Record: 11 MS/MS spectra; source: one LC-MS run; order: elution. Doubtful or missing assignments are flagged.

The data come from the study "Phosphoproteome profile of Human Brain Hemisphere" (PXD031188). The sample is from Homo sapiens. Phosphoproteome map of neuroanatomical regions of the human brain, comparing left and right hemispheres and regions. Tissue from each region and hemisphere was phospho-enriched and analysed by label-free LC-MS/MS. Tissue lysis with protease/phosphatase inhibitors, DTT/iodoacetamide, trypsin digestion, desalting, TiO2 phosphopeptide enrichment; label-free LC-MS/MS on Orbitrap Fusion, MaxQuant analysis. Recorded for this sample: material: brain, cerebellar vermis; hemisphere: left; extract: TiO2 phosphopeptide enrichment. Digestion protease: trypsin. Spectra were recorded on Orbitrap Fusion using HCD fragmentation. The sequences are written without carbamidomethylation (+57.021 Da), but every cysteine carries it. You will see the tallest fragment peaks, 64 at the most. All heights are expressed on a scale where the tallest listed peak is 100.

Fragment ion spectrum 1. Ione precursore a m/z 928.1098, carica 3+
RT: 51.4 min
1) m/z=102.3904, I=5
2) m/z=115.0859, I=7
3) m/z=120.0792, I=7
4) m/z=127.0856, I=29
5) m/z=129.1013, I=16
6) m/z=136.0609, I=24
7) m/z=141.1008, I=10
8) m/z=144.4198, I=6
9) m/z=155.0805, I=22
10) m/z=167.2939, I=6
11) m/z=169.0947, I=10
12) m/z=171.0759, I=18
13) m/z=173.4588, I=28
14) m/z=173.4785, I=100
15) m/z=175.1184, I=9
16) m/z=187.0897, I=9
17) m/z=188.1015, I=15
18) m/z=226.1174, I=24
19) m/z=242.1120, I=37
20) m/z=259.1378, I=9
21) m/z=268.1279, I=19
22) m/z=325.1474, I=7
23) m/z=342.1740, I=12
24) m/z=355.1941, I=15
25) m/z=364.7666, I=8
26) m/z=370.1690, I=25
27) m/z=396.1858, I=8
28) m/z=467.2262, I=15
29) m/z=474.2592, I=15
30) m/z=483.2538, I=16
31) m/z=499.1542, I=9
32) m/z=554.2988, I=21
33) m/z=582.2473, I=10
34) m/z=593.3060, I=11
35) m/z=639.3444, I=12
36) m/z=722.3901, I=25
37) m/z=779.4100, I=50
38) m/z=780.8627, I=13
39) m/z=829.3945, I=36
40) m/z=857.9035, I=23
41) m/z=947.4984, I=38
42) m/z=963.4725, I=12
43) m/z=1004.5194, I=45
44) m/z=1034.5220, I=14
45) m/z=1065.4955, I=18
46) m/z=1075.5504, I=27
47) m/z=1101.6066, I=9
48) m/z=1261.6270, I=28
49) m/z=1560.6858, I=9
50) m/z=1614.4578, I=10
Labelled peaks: -
Candidates: unidentified

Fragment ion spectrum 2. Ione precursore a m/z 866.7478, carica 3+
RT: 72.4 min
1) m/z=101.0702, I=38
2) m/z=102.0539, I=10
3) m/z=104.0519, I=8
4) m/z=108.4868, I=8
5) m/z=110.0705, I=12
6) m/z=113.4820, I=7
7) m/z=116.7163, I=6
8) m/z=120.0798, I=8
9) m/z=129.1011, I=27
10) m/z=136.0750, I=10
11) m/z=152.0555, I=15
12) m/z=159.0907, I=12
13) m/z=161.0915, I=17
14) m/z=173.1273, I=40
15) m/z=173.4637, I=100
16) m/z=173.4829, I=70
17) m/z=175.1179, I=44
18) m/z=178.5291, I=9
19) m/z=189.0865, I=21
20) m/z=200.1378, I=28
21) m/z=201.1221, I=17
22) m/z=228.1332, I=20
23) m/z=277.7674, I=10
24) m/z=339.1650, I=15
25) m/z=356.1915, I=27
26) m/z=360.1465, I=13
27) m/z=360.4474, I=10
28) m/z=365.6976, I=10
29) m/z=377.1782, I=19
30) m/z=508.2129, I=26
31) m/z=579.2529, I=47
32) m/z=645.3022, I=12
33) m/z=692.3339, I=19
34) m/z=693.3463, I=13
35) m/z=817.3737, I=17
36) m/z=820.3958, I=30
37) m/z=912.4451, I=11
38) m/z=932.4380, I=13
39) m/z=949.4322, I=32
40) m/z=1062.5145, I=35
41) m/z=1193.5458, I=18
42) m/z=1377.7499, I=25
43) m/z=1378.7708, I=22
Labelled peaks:
ion	m/z
y1	175.1179
y3	377.1782
y4	508.2129
y5	579.2529
y6	692.3339
y7	820.3958
y8	949.4322
y9	1062.5145
y10	1193.5458
b2	189.0865
y3-NH3	360.1465
a2	161.0915
immonium Q	101.0702
immonium E	102.0539
immonium M	104.0519
immonium W	159.0907
Candidates: {"TSISGNWKTNTGSAMLEQIAMSDR": "very likely"}

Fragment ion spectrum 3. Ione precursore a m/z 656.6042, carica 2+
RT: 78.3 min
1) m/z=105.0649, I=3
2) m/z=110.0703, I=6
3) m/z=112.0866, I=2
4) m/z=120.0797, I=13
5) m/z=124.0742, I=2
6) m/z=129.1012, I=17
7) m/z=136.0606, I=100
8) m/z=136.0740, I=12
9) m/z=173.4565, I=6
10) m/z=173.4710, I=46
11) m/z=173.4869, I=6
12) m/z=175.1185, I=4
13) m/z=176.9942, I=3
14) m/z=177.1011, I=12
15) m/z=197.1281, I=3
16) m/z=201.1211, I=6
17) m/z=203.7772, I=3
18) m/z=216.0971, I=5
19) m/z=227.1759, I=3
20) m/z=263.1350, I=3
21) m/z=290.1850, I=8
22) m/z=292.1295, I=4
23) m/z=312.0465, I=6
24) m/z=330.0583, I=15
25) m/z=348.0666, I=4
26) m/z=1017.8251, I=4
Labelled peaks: -
Candidates: unassigned

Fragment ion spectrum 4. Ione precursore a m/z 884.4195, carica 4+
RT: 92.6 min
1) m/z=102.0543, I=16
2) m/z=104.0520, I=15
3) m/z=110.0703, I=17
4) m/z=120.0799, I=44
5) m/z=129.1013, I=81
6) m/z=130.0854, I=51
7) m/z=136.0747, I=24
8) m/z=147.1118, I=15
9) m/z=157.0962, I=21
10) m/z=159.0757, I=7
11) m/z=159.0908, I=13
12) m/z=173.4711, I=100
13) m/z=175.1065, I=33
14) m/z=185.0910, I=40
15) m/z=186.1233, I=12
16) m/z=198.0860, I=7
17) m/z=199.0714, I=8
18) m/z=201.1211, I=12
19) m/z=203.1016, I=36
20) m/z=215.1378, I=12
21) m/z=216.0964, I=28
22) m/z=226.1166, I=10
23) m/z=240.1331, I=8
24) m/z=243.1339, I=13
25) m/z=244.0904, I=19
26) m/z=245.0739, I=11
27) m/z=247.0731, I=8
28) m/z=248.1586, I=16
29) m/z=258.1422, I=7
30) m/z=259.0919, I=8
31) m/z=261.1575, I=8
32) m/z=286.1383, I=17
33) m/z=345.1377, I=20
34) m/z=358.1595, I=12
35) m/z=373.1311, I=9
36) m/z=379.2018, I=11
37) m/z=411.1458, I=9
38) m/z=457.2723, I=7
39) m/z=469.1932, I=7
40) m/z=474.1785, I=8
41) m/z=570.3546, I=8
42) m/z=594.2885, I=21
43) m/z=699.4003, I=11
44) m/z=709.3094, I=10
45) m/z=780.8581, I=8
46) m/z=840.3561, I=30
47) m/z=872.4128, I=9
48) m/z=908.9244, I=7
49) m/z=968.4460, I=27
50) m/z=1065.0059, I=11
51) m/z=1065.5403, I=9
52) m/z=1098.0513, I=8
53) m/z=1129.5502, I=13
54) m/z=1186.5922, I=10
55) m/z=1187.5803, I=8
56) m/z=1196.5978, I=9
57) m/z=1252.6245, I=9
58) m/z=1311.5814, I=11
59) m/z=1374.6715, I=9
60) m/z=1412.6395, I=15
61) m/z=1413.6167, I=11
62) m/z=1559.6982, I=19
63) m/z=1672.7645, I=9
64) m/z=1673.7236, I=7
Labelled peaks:
ion	m/z
y1	147.1118
y2	248.1586
y3	379.2018
y5	594.2885
y6	709.3094
y7	840.3561
y8	968.4460
y11	1311.5814
y12	1412.6395
y13	1559.6982
y14	1672.7645
y15++	872.4128
y20++	1129.5502
b2	203.1016
y1-H2O	129.1013
y1-NH3	130.0854
b2-H2O	185.0910
b3-H2O	286.1383
a2	175.1065
internal-GK	186.1233
internal-TN-H2O	198.0860
internal-EL-CO	215.1378
internal-TN	216.0964
internal-EL	243.1339
internal-NE	244.0904
internal-ED	245.0739
internal-DM	247.0731
internal-EE	259.0919
internal-IF	261.1575
internal-TNE	345.1377
internal-LED	358.1595
internal-NEE	373.1311
internal-TNEE	474.1785
immonium E	102.0543
immonium M	104.0520
immonium F	120.0799
Candidates: {"TTTNEELEDMLESGKLAIFTDDIKMDSQMTK": "very likely"}

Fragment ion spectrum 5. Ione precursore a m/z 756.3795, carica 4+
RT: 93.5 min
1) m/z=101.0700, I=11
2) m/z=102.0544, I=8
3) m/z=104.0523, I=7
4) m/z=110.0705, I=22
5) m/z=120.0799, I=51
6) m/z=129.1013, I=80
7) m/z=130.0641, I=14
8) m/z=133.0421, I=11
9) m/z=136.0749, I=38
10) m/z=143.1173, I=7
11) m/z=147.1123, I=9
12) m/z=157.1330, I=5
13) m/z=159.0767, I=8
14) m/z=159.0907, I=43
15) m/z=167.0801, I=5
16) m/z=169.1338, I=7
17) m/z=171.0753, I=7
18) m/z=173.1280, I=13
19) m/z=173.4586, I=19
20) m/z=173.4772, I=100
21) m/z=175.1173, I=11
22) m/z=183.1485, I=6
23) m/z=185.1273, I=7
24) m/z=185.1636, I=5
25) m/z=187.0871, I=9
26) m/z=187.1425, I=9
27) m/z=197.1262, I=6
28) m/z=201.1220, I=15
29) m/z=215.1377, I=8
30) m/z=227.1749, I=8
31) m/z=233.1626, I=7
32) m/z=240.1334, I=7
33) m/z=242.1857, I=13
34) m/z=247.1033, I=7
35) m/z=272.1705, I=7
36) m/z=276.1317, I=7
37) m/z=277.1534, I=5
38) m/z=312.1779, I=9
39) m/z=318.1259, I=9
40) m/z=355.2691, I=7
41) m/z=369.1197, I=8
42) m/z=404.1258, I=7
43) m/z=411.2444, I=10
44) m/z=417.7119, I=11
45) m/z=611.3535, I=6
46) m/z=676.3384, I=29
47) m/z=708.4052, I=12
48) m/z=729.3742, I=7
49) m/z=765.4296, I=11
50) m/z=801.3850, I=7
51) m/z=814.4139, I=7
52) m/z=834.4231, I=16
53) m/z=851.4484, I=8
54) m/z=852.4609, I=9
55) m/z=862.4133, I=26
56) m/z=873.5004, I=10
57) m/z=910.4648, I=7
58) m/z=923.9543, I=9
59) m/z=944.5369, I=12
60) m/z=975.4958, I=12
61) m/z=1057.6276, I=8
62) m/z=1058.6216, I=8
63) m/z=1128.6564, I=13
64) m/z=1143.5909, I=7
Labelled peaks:
ion	m/z
y1	147.1123
y7	873.5004
y8	944.5369
y9	1057.6276
y10	1128.6564
y15++	851.4484
b6	676.3384
b7	862.4133
b8	975.4958
y1-H2O	129.1013
a7	834.4231
immonium Q	101.0700
immonium E	102.0544
immonium C(cam)	133.0421
immonium Y	136.0749
immonium W	159.0907
y9 isotope	1058.6216
Candidates: {"AYRDVAWLGECDQGCLALAELLGWKK": "very likely"}

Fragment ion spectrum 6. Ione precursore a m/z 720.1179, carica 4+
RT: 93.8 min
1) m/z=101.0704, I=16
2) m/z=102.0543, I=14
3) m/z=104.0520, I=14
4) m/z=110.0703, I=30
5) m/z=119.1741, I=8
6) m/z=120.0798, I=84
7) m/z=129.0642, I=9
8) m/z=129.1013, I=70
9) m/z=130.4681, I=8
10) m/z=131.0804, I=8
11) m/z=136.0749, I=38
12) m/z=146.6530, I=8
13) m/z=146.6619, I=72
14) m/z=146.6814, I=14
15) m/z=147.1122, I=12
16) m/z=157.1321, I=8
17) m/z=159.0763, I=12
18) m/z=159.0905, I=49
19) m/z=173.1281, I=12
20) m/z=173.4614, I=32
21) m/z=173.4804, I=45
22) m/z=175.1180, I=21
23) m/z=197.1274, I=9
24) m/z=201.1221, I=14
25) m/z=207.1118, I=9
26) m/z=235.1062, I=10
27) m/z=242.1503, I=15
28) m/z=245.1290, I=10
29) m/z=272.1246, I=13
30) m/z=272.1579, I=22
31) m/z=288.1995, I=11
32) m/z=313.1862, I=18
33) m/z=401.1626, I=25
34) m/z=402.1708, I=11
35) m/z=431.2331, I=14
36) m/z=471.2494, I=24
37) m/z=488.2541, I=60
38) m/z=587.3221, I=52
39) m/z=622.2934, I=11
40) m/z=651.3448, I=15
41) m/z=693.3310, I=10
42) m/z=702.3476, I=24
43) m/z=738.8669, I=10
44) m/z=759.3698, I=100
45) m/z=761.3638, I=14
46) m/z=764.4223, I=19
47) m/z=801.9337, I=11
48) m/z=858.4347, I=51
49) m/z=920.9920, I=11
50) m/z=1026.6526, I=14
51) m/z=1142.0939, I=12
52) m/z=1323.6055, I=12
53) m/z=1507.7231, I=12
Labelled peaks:
ion	m/z
y1	175.1180
y4	431.2331
y5	488.2541
y6	587.3221
y7	702.3476
y8	759.3698
y9	858.4347
b2	159.0763
b3	272.1579
b5	471.2494
a2	131.0804
internal-AIG	242.1503
internal-VGD	272.1246
internal-ALQ	313.1862
internal-IGDD	401.1626
immonium Q	101.0704
immonium E	102.0543
immonium M	104.0520
immonium H	110.0703
Candidates: {"SALQAIGVEAHQAVMIGDDIVGDVGGAQR": "very likely"}

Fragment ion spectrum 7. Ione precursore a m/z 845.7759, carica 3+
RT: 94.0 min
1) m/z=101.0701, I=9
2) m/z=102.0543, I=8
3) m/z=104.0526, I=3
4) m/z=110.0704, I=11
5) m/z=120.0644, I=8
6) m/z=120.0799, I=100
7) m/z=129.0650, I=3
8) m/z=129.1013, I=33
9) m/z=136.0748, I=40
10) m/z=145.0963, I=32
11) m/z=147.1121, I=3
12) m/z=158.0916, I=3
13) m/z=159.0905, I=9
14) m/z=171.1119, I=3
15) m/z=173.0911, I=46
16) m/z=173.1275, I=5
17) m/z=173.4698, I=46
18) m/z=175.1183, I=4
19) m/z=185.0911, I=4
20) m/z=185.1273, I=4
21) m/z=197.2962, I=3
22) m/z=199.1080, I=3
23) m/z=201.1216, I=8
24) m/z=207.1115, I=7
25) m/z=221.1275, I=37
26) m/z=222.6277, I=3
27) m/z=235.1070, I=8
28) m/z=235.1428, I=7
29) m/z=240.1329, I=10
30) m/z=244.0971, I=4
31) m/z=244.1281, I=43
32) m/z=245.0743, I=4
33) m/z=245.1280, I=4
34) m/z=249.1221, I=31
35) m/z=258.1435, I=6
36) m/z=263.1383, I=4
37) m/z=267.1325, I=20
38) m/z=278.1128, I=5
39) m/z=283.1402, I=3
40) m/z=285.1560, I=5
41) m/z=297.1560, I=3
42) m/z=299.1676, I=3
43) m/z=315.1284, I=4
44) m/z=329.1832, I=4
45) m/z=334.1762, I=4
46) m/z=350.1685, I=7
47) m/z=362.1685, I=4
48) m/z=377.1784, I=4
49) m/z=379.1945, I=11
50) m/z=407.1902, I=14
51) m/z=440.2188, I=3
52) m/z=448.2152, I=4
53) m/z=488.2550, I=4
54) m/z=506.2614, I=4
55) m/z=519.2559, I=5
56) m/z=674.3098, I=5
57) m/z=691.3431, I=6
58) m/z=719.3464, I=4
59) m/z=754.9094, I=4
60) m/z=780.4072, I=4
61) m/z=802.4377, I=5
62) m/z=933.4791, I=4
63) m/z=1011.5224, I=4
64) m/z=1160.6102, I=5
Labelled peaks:
ion	m/z
y1	120.0644
y2	267.1325
b2	173.0911
b3	244.1281
b4	407.1902
b5	506.2614
b7	691.3431
b9	933.4791
b11	1160.6102
y1-H2O	102.0543
y2-H2O	249.1221
y3-H2O	350.1685
b5-H2O	488.2550
b7-NH3	674.3098
a2	145.0963
a4	379.1945
internal-AG-CO	101.0701
internal-AG	129.0650
internal-VT-CO	173.1275
internal-AI	185.1273
internal-VT	201.1216
internal-AY-CO	207.1115
internal-AY	235.1070
internal-YV-CO	235.1428
internal-EK-H2O	240.1329
internal-EK	258.1435
internal-YV	263.1383
internal-YN	278.1128
internal-VNA	285.1560
internal-NAI	299.1676
internal-NEA	315.1284
internal-AGVT	329.1832
internal-AYV	334.1762
internal-YVN	377.1784
internal-AYVN	448.2152
immonium F	120.0799
immonium Y	136.0748
Candidates: {"TAAYVNAIEKVFKVYNEAGVTFT": "very likely"}

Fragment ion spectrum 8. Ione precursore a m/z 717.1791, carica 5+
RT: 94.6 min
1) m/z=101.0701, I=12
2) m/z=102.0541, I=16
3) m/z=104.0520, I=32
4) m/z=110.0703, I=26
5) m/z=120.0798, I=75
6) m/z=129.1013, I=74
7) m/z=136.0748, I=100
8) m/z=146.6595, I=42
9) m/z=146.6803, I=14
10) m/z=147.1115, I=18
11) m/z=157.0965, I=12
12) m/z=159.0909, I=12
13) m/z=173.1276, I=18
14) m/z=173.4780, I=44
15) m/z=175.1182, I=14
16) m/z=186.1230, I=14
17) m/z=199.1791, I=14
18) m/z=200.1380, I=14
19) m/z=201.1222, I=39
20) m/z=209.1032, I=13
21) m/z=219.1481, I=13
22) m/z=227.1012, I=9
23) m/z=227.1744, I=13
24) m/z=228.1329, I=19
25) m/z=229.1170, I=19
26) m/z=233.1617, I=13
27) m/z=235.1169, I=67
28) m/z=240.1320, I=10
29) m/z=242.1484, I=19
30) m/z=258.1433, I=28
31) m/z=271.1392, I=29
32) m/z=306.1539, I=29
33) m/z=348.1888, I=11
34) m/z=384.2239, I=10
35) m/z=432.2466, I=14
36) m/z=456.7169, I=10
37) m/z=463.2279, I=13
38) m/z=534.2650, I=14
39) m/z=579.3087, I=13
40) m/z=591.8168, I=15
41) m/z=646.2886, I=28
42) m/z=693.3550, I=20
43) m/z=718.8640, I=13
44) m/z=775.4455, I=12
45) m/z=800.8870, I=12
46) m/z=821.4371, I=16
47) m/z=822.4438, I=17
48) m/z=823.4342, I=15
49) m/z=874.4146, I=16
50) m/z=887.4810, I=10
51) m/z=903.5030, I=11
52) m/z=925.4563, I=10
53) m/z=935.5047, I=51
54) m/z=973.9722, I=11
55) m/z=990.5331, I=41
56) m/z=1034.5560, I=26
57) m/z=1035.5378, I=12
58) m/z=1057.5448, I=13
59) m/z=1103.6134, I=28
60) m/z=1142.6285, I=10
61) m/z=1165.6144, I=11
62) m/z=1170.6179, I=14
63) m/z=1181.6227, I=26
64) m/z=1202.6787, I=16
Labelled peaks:
ion	m/z
y1	147.1115
y4	432.2466
y5	579.3087
y6	693.3550
y7	821.4371
y8	935.5047
y9	1034.5560
y10	1181.6227
y23+++	903.5030
b2	229.1170
b4	463.2279
b5	534.2650
b8	874.4146
y1-H2O	129.1013
y2-H2O	258.1433
y20-NH3++	1142.6285
a2	201.1222
internal-LL-CO	199.1791
internal-HA	209.1032
internal-LL	227.1744
internal-PH	235.1169
internal-PHA	306.1539
internal-IYA	348.1888
internal-PHAPNE	646.2886
immonium E	102.0541
immonium M	104.0520
immonium H	110.0703
immonium F	120.0798
immonium Y	136.0748
Candidates: {"IDPHAPNEMLYGRIGYIYALLFVNKNFGVEK": "very likely"}
Likely interfering peptide: VGNLTVVGKEPESILQVLSQMEKIVR/4 at m/z 717.41, with b2 157.0965, y1 175.1182, b3 271.1392, b4 384.2239, y6 775.4455, y8 990.5331, y9 1103.6134

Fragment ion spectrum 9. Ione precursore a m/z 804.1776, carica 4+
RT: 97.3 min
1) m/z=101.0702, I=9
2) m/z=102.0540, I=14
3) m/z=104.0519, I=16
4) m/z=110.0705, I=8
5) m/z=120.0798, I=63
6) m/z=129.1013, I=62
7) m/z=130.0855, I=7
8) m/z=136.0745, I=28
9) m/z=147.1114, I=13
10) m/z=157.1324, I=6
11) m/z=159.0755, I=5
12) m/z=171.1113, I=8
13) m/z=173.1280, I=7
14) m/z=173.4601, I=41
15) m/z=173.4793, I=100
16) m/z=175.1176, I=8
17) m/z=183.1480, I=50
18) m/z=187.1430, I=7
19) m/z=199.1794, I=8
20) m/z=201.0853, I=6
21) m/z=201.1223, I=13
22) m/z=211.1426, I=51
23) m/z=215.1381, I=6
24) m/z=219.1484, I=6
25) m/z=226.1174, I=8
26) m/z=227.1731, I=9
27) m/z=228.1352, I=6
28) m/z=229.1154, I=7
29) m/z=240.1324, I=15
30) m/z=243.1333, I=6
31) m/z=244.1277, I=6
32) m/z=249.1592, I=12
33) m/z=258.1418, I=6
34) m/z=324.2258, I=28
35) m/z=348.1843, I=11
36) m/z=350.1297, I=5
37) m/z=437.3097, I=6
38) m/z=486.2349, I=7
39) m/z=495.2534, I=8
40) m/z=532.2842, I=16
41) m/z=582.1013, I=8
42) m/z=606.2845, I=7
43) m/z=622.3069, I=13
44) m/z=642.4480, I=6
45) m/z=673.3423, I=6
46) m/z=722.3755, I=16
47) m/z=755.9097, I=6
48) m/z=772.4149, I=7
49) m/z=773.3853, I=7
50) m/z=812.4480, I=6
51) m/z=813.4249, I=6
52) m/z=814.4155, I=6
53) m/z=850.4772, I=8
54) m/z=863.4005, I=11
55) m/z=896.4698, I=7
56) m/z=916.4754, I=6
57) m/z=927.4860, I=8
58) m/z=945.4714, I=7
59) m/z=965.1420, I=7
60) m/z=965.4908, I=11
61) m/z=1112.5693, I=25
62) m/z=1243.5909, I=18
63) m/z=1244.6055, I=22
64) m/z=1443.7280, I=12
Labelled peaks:
ion	m/z
y1	147.1114
y3	348.1843
y4	495.2534
y6	722.3755
y7	850.4772
y8	965.4908
y9	1112.5693
y10	1243.5909
y10++	622.3069
y12	1443.7280
b2	211.1426
b3	324.2258
b4	437.3097
y1-H2O	129.1013
y1-NH3	130.0855
y2-NH3	244.1277
y5-NH3	606.2845
b17-H2O++	927.4860
a2	183.1480
internal-SA	159.0755
internal-AV	171.1113
internal-VT-CO	173.1280
internal-IL-CO	199.1794
internal-VT	201.1223
internal-LE-CO	215.1381
internal-IL	227.1731
internal-EV	229.1154
internal-EK-H2O	240.1324
internal-LE	243.1333
internal-EK	258.1418
internal-YGE	350.1297
immonium Q	101.0702
immonium E	102.0540
immonium M	104.0519
immonium F	120.0798
immonium Y	136.0745
Candidates: {"IPILYGEVEKLEESAVTVMFDKVQFSNK": "very likely"}

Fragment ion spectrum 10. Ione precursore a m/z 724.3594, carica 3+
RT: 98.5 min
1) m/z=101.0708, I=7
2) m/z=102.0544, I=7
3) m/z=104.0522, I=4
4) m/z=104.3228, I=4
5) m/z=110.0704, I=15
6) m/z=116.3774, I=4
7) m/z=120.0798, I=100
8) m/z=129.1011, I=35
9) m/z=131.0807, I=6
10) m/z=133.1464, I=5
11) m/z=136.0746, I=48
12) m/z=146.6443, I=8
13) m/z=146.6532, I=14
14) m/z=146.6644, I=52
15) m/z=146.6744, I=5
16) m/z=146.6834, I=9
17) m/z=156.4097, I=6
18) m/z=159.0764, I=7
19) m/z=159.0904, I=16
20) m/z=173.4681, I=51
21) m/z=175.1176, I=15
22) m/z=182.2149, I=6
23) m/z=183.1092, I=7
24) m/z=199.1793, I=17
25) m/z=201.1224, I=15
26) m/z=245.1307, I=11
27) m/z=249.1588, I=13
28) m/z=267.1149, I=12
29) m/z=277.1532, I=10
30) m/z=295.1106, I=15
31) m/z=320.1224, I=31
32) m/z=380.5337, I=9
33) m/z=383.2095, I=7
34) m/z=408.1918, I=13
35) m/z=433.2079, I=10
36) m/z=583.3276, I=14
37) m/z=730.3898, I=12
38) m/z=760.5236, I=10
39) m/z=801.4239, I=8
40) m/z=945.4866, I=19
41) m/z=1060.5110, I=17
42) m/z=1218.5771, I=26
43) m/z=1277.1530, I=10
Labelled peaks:
ion	m/z
y1	175.1176
y3	383.2095
y5	583.3276
y6	730.3898
y7	801.4239
y9	945.4866
y10	1060.5110
y12	1218.5771
b3	320.1224
b4	433.2079
internal-SA-CO	131.0807
internal-SA	159.0764
internal-LS	201.1224
internal-LM	245.1307
internal-YL-CO	249.1588
internal-MY-CO	267.1149
internal-YL	277.1532
internal-MY	295.1106
internal-LMY	408.1918
immonium M	104.0522
immonium H	110.0704
immonium F	120.0798
immonium Y	136.0746
Candidates: {"DGFLMYLLSADGSAFSLAHR": "near certain"}

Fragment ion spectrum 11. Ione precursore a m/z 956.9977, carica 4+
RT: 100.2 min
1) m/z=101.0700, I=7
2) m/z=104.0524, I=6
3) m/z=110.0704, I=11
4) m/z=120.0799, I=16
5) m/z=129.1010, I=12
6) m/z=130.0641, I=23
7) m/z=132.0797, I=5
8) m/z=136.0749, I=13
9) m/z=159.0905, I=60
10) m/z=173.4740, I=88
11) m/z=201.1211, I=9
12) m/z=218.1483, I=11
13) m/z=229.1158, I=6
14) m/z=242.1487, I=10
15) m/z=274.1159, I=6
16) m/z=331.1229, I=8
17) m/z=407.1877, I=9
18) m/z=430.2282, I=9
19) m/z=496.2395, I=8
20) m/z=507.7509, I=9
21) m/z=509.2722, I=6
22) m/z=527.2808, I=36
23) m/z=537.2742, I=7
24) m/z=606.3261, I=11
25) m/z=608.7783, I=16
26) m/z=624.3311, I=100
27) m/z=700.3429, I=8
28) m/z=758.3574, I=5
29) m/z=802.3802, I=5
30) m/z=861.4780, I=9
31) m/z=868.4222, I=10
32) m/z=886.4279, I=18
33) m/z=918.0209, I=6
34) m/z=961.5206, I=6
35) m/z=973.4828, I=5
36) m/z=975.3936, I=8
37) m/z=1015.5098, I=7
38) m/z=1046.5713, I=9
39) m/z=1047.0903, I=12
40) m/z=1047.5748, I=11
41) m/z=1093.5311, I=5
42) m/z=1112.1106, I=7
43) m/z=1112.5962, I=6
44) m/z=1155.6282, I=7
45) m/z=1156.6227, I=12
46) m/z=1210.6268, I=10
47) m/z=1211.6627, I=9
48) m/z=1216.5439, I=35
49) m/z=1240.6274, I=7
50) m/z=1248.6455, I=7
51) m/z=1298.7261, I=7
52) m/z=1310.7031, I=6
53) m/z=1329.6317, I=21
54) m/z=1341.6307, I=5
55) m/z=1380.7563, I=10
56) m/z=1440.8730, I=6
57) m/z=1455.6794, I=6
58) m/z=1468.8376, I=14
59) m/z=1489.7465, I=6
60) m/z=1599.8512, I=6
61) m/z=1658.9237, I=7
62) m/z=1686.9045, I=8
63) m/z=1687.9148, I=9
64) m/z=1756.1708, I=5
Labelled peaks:
ion	m/z
y2	218.1483
y4	430.2282
y5	527.2808
y6	624.3311
y13	1380.7563
y16++	861.4780
y17++	918.0209
y18++	961.5206
y20++	1046.5713
y21++	1112.1106
y22++	1155.6282
y23++	1248.6455
b2	242.1487
b5	537.2742
b6	700.3429
b8	886.4279
b9++	507.7509
b11	1216.5439
b11++	608.7783
b12	1329.6317
b13++	758.3574
y1-H2O	129.1010
y2-NH3	201.1211
y5-H2O	509.2722
y6-H2O	606.3261
b8-H2O	868.4222
b20-NH3++	1093.5311
internal-DI	229.1158
internal-WS	274.1159
internal-QSD	331.1229
internal-PPPD	407.1877
immonium Q	101.0700
immonium M	104.0524
immonium H	110.0704
immonium Y	136.0749
immonium W	159.0905
Candidates: {"LQGTHYSVQSDIWSMGLSLVELAVGRYPIPPPDAK": "very likely"}